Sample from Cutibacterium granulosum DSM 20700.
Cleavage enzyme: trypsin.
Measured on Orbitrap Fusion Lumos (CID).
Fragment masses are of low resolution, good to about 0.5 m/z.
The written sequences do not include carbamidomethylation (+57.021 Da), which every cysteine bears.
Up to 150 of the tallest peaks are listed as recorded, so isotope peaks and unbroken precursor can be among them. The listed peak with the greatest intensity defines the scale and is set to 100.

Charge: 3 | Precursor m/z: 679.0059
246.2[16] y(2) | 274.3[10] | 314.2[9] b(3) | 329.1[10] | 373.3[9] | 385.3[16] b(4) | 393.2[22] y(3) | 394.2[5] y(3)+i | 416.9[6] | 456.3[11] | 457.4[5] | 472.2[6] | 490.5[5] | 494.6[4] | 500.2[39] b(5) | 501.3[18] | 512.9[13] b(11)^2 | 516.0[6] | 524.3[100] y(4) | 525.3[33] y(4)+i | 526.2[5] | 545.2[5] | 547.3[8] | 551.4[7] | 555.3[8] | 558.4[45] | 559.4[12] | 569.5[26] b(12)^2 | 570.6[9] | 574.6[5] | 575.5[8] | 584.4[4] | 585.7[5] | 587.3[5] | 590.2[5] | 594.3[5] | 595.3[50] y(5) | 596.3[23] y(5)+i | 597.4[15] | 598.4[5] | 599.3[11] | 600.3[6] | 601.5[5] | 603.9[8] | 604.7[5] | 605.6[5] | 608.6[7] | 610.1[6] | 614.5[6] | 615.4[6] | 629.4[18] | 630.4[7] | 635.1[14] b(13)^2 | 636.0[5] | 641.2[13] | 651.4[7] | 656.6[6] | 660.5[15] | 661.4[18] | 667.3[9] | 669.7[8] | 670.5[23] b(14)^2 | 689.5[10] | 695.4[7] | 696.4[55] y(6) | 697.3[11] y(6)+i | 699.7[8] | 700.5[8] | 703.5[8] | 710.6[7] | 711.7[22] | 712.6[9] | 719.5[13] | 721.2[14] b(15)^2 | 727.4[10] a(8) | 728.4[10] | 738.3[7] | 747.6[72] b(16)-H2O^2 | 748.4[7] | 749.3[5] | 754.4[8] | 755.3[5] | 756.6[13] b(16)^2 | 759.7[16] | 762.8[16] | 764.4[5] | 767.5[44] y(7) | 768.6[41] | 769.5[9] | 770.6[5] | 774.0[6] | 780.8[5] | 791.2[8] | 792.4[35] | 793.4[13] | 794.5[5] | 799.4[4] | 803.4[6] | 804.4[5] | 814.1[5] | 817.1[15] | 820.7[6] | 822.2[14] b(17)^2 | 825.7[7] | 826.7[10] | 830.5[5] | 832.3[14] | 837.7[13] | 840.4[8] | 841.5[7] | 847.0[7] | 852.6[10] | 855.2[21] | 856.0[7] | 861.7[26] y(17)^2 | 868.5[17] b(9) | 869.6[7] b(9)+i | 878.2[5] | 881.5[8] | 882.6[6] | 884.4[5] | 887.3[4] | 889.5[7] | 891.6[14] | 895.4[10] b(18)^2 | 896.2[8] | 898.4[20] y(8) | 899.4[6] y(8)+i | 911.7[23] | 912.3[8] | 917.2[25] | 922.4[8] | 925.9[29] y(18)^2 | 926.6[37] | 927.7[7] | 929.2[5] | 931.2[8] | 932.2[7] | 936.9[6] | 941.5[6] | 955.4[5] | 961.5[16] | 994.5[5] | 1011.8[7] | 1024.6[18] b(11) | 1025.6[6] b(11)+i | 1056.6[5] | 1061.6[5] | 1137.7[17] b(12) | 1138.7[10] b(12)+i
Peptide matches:
- ALEADPSAIGVLMATAMM[Oxidation]AR (confidence 95%)
PTMs: oxidation on M18 | Molecular formula: C85H147N23O28S3 | Cleavages seen: 13 of 19 | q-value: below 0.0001 | Precursor neutral mass: 2033.996 Da | Residues the ladder does not order: A1-L2, P6-I9, G10-V11, A19-R20